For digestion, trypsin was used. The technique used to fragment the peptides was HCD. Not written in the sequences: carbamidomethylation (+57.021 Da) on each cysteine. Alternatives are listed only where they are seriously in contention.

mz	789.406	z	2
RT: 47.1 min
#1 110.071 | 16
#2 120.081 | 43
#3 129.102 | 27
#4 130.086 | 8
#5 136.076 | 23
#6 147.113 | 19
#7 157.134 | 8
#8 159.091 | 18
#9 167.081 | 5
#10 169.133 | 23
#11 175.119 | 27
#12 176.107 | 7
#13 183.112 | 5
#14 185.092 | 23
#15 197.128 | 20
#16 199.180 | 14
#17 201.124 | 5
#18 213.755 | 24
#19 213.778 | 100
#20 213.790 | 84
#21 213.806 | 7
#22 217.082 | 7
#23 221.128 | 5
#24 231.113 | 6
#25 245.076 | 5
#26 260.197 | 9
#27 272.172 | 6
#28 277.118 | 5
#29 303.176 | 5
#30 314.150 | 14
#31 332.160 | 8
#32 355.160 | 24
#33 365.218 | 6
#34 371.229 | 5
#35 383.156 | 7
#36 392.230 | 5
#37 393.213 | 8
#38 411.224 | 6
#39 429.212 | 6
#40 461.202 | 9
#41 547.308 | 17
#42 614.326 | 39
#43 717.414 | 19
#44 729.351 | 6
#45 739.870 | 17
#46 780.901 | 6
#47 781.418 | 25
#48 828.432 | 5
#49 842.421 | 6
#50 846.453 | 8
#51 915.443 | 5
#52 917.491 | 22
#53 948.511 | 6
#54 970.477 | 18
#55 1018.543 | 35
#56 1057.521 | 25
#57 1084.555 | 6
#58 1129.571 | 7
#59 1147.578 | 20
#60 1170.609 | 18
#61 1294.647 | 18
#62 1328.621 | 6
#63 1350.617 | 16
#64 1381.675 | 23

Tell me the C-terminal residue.
It is lysine (K).

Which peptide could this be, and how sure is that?
VPSFETAEGIGTELK [0.99]

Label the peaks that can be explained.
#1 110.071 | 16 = ?
#2 120.081 | 43 = F immonium
#3 129.102 | 27 = y1-H2O
#4 130.086 | 8 = y1-NH3
#5 136.076 | 23 = ?
#6 147.113 | 19 = y1
#7 157.134 | 8 = ?
#8 159.091 | 18 = ?
#9 167.081 | 5 = ?
#10 169.133 | 23 = a2
#11 175.119 | 27 = ?
#12 176.107 | 7 = ?
#13 183.112 | 5 = ?
#14 185.092 | 23 = ?
#15 197.128 | 20 = b2
#16 199.180 | 14 = ?
#17 201.124 | 5 = ?
#18 213.755 | 24 = ?
#19 213.778 | 100 = ?
#20 213.790 | 84 = ?
#21 213.806 | 7 = ?
#22 217.082 | 7 = ?
#23 221.128 | 5 = ?
#24 231.113 | 6 = ?
#25 245.076 | 5 = ?
#26 260.197 | 9 = y2
#27 272.172 | 6 = ?
#28 277.118 | 5 = ?
#29 303.176 | 5 = ?
#30 314.150 | 14 = internal-PSF-H2O
#31 332.160 | 8 = internal-PSF
#32 355.160 | 24 = ?
#33 365.218 | 6 = ?
#34 371.229 | 5 = y3-H2O
#35 383.156 | 7 = ?
#36 392.230 | 5 = ?
#37 393.213 | 8 = ?
#38 411.224 | 6 = ?
#39 429.212 | 6 = ?
#40 461.202 | 9 = internal-PSFE
#41 547.308 | 17 = y5
#42 614.326 | 39 = ?
#43 717.414 | 19 = y7
#44 729.351 | 6 = ?
#45 739.870 | 17 = y14²⁺
#46 780.901 | 6 = prec-NH3²⁺
#47 781.418 | 25 = ?
#48 828.432 | 5 = ?
#49 842.421 | 6 = ?
#50 846.453 | 8 = y8
#51 915.443 | 5 = ?
#52 917.491 | 22 = y9
#53 948.511 | 6 = ?
#54 970.477 | 18 = ?
#55 1018.543 | 35 = y10
#56 1057.521 | 25 = ?
#57 1084.555 | 6 = ?
#58 1129.571 | 7 = y11-H2O
#59 1147.578 | 20 = y11
#60 1170.609 | 18 = ?
#61 1294.647 | 18 = y12
#62 1328.621 | 6 = ?
#63 1350.617 | 16 = ?
#64 1381.675 | 23 = y13

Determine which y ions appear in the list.
y1, y2, y5, y7, y8, y9, y10, y11, y12, y13 and y14.

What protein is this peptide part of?
Proton-coupled zinc antiporter SLC30A9, mitochondrial (SLC30A9, Q6PML9, Homo sapiens), residues 86 to 100.

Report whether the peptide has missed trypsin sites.
There are none.